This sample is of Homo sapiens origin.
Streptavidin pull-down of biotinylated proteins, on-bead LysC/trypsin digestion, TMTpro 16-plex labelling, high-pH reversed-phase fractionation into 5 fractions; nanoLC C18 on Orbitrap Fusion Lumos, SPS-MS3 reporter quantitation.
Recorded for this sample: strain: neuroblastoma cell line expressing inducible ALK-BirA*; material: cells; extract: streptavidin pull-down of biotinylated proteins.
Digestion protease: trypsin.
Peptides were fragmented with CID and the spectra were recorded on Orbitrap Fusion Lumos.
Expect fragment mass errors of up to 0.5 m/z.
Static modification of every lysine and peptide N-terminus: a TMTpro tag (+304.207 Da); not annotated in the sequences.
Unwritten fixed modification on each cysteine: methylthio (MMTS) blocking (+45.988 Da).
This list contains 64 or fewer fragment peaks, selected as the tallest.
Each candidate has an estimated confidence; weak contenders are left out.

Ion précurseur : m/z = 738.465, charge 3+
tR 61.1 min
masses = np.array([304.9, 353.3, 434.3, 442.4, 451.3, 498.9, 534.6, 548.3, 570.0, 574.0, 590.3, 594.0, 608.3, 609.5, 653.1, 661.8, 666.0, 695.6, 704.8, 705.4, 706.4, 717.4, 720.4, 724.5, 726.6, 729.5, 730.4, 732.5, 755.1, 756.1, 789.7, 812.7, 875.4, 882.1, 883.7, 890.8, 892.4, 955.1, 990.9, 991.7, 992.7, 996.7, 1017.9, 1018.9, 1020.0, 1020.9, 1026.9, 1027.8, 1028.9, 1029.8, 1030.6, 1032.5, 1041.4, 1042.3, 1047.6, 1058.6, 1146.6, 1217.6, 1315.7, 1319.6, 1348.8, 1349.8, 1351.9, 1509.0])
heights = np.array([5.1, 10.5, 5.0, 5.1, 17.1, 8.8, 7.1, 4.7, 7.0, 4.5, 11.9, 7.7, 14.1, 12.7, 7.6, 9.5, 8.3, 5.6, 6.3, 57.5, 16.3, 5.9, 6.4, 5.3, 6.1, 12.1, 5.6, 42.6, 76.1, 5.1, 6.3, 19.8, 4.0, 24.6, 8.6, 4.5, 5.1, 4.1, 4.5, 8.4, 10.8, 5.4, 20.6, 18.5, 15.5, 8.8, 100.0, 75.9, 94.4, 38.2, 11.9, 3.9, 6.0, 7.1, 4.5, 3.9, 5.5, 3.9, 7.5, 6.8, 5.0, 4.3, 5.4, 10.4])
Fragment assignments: 451.3 [y1 +K]; 883.7 [y2 +K]; 442.4 [y2++]; 996.7 [y3 +L]; 498.9 [y3++]; 570.0 [y5++ +AA]; 726.6 [y8++ +LSL]; 1509.0 [y9 +G]; 755.1 [y9++]; 812.7 [y10++ +N(deam)]; 890.8 [y11++ +R]; 590.3 [b2 +ER]; 705.4 [b3 +N(deam)]; 353.3 [b3++]; 875.4 [b5 +GL]; 1146.6 [b8 +SLA]; 574.0 [b8++]; 1217.6 [b9 +A]; 666.0 [b10++ +L]; 1058.6 [b7-NH3]; 732.5 [precursor-H2O+++]; 706.4 [b3 iso1]
Suggested sequence: ERN(deam)GLSLAALKK
How sure: secure, 98%
Modified residues: deamidation on N3; Molecular formula: C80[13C]21H176N20[15N]6O27; Monoisotopic mass: 2212.3725 Da; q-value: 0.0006; Source protein: Histone H1.5 (H1-5, P16401); Taxon: Homo sapiens